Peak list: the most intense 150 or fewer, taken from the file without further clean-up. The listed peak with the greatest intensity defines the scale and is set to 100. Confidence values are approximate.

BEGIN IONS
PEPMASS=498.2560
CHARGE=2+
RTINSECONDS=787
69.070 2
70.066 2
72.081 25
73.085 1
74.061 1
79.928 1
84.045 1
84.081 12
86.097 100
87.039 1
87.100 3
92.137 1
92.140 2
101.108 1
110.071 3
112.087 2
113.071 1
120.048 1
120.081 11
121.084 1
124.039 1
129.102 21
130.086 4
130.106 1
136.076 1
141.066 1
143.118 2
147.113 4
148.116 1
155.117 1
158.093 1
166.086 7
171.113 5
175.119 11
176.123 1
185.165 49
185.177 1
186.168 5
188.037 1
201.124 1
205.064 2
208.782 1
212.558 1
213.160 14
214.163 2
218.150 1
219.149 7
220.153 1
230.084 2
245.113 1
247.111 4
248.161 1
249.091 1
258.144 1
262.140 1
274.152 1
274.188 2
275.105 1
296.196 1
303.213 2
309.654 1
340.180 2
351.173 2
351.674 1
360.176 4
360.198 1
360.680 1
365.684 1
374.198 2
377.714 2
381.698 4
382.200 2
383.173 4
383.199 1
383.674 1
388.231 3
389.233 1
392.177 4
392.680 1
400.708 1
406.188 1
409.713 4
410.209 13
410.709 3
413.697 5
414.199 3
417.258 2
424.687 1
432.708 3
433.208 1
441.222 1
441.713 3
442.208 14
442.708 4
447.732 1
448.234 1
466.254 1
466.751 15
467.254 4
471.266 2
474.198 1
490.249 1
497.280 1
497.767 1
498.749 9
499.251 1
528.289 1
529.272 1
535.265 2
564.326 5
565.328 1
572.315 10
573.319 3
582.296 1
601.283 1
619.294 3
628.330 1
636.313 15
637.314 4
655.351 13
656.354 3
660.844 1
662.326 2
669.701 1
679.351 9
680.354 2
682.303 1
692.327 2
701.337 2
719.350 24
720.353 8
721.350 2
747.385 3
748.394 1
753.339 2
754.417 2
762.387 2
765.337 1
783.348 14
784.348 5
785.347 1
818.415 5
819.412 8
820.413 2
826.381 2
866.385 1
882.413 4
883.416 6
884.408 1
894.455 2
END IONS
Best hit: LVM(+15.99)TM(+15.99)NVR (0.99)
Calculated mass: 994.4940 Da; Mass error: +3.5 ppm; Share of listed intensity explained: 56%; Backbone bonds with an ion: 7 of 7; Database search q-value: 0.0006; From protein: Flavin-dependent thymidylate synthase (thyX, F4LRF6); Location: 315-322; Species: Tepidanaerobacter acetatoxydans
Peak labels: [(86.097, "imm(L/I)"), (185.165, "a2"), (72.081, "imm(V)"), (719.350, "y6-CH4SO"), (636.313, "y5"), (783.348, "y6"), (213.160, "b2"), (175.119, "y1"), (572.315, "y5-CH4SO"), (720.353, "y6-CH4SO 13C"), (818.415, "y7-CH4SO"), (186.168, "a2 13C"), (784.348, "y6 13C"), (360.176, "y6-CH4SO²⁺"), (383.173, "y6-H2O²⁺"), (247.111, "int VM(+15.99)"), (392.177, "y6²⁺"), (637.314, "y5 13C"), (882.413, "y7"), (409.713, "y7-CH4SO²⁺"), (441.713, "y7²⁺"), (388.231, "y3"), (432.708, "y7-H2O²⁺"), (87.100, "imm(L/I) 13C"), (573.319, "y5-CH4SO 13C"), (535.265, "y4"), (112.087, "imm(R-NH3)"), (471.266, "y4-CH4SO"), (721.350, "y6-CH4SO 13C2"), (274.188, "y2"), (214.163, "b2 13C"), (383.674, "y6-H2O²⁺ 13C"), (765.337, "y6-H2O"), (74.061, "imm(T)"), (73.085, "imm(V) 13C"), (466.254, "precursor-CH4SO²⁺"), (360.198, "b3"), (360.680, "y6-CH4SO²⁺ 13C"), (249.091, "int M(+15.99)T"), (309.654, "y5-H2O²⁺"), (392.680, "y6²⁺ 13C"), (433.208, "y7-H2O²⁺ 13C"), (785.347, "y6 13C2"), (158.093, "y1-NH3"), (296.196, "b3-CH4SO"), (176.123, "y1 13C"), (389.233, "y3 13C")]

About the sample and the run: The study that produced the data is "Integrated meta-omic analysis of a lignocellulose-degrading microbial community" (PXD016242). Experimental condition: organism: SEM1b microbial consortium (Ruminiclostridium thermocellum, Coprothermobacter proteolyticus, Methanothermobacter thermautotrophicus and others); material: cells from culture; medium: spruce cellulose medium; time: 23 h. Digest: trypsin. MS instrument: Q Exactive | fragmentation: HCD.